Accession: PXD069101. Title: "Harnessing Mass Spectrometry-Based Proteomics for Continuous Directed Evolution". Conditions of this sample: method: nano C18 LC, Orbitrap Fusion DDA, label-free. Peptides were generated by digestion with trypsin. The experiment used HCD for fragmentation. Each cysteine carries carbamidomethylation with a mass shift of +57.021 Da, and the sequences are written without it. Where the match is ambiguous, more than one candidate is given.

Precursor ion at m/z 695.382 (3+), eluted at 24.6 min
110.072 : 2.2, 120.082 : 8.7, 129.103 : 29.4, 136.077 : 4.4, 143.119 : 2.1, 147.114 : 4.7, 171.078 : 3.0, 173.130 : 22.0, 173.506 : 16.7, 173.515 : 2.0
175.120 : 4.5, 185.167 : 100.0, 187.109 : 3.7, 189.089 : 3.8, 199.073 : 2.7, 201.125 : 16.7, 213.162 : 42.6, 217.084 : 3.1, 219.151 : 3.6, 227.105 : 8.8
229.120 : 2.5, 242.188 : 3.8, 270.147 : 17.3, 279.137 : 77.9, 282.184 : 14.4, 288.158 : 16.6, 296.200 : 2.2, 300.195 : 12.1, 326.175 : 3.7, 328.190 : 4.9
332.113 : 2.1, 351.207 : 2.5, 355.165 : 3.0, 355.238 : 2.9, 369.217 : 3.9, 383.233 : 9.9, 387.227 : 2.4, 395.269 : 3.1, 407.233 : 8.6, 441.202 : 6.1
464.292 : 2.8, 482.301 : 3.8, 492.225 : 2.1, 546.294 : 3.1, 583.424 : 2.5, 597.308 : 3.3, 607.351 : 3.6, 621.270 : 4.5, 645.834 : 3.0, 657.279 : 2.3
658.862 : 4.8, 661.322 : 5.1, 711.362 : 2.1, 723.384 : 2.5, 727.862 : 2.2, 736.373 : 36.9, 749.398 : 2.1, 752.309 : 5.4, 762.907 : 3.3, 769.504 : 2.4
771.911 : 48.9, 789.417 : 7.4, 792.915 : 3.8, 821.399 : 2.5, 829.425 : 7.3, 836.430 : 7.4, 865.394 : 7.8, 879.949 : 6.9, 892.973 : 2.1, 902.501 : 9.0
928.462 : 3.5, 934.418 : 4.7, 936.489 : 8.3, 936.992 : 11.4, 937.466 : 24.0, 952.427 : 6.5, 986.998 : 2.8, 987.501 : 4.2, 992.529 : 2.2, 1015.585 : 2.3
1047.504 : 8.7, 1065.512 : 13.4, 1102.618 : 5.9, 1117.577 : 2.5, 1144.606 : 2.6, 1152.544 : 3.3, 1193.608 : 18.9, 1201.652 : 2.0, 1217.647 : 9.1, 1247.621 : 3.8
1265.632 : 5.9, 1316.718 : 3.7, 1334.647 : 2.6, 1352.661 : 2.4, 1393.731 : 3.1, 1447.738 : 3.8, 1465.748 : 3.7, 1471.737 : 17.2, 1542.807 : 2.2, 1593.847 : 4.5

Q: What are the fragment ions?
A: 279.137 [y2 +PY] | 407.233 [y3 +K] | 607.351 [y5 +SL] | 1117.577 [y9] | 1471.737 [y12 +PEQ] | 736.373 [y12(2+)] | 792.915 [y13(2+) +I] | 836.430 [y14(2+) +S] | 892.973 [y15(2+) +I] | 936.489 [y16(2+) +S] | 213.162 [b2 +IV] | 300.195 [b3 +S] | 727.862 [y12-NH3(2+)] | 282.184 [b3-H2O] | 395.269 [b4-H2O] | 482.301 [b5-H2O] | 185.167 [a2] | 173.130 [internal-SI-CO] | 187.109 [internal-VS] | 201.125 [internal-SI] | 227.105 [internal-PE] | 242.188 [internal-LK] | 270.147 [internal-SIS-H2O] | 288.158 [internal-SIS] | 355.165 [internal-PEQ] | 387.227 [internal-VSIS] | 492.225 [internal-PEQH] | 621.270 [internal-PEQHE] | 752.309 [internal-PEQHEM] | 110.072 [imm H] | 136.077 [imm Y] | 936.992 [y16(2+) M+1]

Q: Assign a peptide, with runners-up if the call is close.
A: IVSISIPEQHEMLSLKPY (99%)

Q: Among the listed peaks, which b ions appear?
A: b2 and b3.

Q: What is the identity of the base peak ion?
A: For m/z 185.167, the assignment is a2: the first 2 residues (IV), charge 1+, minus CO.